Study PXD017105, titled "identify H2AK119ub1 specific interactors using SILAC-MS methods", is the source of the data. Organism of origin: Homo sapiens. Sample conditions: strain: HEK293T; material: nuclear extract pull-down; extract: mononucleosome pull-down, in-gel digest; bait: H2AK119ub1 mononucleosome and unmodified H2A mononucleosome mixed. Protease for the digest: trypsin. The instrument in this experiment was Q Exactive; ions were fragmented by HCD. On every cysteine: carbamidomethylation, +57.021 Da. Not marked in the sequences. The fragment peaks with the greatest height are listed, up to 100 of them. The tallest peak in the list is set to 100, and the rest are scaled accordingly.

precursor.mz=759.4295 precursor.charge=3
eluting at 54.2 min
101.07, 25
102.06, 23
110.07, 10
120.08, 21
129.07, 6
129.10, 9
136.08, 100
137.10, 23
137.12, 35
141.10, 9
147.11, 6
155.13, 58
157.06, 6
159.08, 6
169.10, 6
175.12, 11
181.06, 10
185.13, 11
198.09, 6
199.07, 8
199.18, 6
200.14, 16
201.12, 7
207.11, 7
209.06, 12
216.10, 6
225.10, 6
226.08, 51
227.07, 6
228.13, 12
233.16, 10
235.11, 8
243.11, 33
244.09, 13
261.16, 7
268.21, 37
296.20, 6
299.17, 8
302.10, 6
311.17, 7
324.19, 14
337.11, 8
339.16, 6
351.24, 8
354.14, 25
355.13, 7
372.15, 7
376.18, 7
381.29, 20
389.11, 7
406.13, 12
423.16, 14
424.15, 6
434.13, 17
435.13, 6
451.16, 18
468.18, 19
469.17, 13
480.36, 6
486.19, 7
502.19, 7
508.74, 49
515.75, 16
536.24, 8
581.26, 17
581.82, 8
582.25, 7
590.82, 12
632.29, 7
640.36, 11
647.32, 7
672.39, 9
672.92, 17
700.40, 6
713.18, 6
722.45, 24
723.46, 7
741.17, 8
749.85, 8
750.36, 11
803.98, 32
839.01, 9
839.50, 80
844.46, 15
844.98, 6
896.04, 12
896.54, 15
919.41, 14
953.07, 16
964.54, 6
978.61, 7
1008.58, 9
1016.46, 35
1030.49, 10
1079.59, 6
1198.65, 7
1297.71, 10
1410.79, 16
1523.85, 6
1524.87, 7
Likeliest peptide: ENQNIAYVSLR(+10)PAQTTVLIK(+8)
How sure: 0.99
Modifications: a heavy SILAC label on R11 and a heavy SILAC label on K20
Chemical formula: C88[13C]12H168N22[15N]6O31
Intensity explained: 55%
Bond coverage: 11 of 19
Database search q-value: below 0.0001
Observed mass: 2275.267 Da
Stretches of unproven order: E1-N2, S9-T16
Ion assignments: 155.13 [y_1], 268.21 [y_2], 381.29 [y_3], 480.36 [y_4], 672.92 [y_12 2+], 722.45 [y_13 2+], 803.98 [y_14 2+], 839.50 [y_15 2+], 896.04 [y_16 2+], 953.07 [y_17 2+], 244.09 [b_2], 372.15 [b_3], 486.19 [b_4], 137.12 [y_1-H2O], 1008.58 [y_18-NH3 2+], 226.08 [b_2-H2O], 227.07 [b_2-NH3], 354.14 [b_3-H2O], 468.18 [b_4-H2O], 469.17 [b_4-NH3], 581.26 [b_5-H2O], 582.25 [b_5-NH3], 102.06 [a_1], 216.10 [a_2], 141.10 [internal-PA-CO], 169.10 [internal-PA], 185.13 [internal-IA], 200.14 [internal-NI-CO], 201.12 [internal-SL], 207.11 [internal-AY-CO], 228.13 [internal-NI], 235.11 [internal-AY], 243.11 [internal-NQ], 299.17 [internal-NIA], 101.07 [imm(Q)], 136.08 [imm(Y)], 896.54 [y_16 2+ isotope]